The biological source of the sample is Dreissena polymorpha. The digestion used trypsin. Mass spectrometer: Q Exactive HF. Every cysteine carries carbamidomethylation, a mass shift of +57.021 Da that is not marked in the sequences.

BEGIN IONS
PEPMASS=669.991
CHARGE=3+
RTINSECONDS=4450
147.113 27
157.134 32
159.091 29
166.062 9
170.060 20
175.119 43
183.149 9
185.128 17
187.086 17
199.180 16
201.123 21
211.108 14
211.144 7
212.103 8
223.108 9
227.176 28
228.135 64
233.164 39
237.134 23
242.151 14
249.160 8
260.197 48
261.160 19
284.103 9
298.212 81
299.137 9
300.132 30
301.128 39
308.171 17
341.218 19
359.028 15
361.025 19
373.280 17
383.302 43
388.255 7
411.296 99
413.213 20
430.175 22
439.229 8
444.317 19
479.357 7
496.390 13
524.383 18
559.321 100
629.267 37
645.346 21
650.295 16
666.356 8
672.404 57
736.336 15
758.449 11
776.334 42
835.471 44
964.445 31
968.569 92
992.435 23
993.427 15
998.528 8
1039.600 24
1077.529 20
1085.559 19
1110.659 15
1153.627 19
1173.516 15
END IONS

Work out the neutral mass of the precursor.
Computed: 2006.951 Da. Method: (m/z − 1.00728) × 3.

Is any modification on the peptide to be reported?
None to report.

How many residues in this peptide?
Peptide length = 16 residues.

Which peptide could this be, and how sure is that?
1. YHEAQFFSYYLGNQLK (very high)

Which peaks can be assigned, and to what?
* 147.113 = y1+
* 260.197 = y2+
* 388.255 = y3+
* 559.321 = y5+
* 672.404 = y6+
* 835.471 = y7+
* 998.528 = y8+
* 1085.559 = y9+
* 301.128 = b2+
* 430.175 = b3+
* 629.267 = b5+
* 776.334 = b6+
* 1173.516 = b9+
* 992.435 = b8-H2O+
* 300.132 = internal GNQ
* 413.213 = internal LGNQ